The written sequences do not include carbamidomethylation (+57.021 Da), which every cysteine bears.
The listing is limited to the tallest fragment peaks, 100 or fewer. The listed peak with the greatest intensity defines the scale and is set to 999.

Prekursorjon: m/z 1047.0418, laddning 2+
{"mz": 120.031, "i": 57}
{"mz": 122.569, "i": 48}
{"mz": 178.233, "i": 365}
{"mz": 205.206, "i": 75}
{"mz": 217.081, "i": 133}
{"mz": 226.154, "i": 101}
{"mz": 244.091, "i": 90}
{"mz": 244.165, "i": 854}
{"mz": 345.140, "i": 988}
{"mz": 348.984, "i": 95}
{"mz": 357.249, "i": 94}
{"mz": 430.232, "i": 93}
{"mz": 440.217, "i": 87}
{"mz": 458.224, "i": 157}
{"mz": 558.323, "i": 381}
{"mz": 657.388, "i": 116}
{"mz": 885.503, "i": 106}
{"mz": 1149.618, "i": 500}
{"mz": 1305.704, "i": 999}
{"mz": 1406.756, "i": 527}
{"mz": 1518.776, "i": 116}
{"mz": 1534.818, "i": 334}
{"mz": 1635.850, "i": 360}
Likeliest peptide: TDQLTQTGVTYEVVSNIPK (near certain)
Modified residues: none
Mass error: +0.1 ppm
Share of listed intensity explained: 89%
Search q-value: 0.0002
Order not shown by the fragments: T1-D2, G8-V9, T10-Y11, E12-V13, S15-N16, P18-K19
Peak annotations:
  217.081 b2
  226.154 y2-H2O
  244.091 int DQ
  244.165 y2
  345.140 b3
  357.249 y3
  430.232 a4
  440.217 b4-H2O
  458.224 b4
  558.323 y5
  657.388 y6
  885.503 y8
  1149.618 y10
  1305.704 y12
  1406.756 y13
  1534.818 y14
  1635.850 y15

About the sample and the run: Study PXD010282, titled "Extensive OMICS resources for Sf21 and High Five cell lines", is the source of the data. Species in the dataset: Spodoptera frugiperda and Trichoplusia ni. Conditions of this sample: strain: High Five; material: cells; extract: tryptic peptides, high pH reversed-phase prefractionated; method: MaxQuant Andromeda peak list, HCD FTMS. The protein sample was treated with trypsin for digestion. These are deconvoluted peaks, so an ion of higher charge, the precursor included, can appear at its 1+ m/z.